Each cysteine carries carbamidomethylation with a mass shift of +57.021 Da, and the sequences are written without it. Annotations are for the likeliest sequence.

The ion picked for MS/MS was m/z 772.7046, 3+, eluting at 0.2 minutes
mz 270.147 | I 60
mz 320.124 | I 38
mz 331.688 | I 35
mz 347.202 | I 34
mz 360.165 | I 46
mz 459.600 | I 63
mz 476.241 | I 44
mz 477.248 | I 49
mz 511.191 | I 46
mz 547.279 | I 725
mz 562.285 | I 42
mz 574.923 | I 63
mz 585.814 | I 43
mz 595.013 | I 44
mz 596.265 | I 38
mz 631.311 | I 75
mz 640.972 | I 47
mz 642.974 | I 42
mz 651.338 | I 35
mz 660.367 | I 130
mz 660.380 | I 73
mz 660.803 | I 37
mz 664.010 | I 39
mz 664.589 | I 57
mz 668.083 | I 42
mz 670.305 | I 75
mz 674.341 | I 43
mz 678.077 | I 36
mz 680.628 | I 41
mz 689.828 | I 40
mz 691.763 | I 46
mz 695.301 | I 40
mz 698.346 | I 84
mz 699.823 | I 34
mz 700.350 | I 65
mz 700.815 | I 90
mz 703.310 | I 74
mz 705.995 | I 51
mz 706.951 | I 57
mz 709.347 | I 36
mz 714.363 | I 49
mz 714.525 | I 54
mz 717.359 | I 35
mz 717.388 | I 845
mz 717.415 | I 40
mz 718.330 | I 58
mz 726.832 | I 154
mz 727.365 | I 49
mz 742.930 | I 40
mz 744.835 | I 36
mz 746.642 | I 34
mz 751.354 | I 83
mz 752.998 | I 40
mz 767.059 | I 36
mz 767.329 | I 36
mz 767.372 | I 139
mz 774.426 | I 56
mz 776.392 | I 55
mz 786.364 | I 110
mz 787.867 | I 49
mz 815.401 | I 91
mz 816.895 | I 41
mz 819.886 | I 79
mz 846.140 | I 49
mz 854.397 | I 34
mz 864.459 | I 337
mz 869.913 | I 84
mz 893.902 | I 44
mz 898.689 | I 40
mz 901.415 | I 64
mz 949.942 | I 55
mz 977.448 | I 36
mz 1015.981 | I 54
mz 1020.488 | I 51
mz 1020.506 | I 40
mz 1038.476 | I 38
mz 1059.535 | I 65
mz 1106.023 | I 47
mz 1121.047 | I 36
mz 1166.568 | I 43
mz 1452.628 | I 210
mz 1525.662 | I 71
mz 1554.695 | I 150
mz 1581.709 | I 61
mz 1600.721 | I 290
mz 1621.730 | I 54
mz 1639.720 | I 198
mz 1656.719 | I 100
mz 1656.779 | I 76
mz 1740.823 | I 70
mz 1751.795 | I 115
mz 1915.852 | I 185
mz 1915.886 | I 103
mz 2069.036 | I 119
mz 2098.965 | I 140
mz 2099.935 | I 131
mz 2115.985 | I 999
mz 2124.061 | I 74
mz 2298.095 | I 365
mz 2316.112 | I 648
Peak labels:
270.15  b3-H2O
320.12  internal-FDG
347.20  y3
476.24  y4
547.28  y5
660.37  y6
660.80  b12-H2O^2+
700.35  y7-NH3
706.00  y19^3+
717.39  y7
718.33  b13-NH3^2+
726.83  b13^2+
751.35  y14^2+
815.40  b7
819.89  y15^2+
864.46  y8
901.42  y16^2+
949.94  y17-NH3^2+
1106.02  y20-H2O^2+
1166.57  b10
1452.63  b13
1581.71  b14-H2O
1621.73  y15-NH3
1639.72  b15-NH3
1656.72  b15
1751.80  b16-H2O
1915.89  y17
2098.97  y19-NH3
2115.99  y19
2316.11  precursor
Top hit: SLSINYHGFFDGNFGIAEATR - 99%
Elemental formula: C105H150N28O32; Bond coverage: 12 of 20; Precursor neutral mass: 2315.092 Da

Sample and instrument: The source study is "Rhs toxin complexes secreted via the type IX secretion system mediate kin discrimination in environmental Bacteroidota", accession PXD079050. Organism(s): Chryseobacterium nematophagum. Sample conditions: material: culture supernatant (secreted proteins); time: overnight culture; extract: TCA precipitation. Proteins were subjected to digestion with trypsin. MS/MS acquired on timsTOF HT.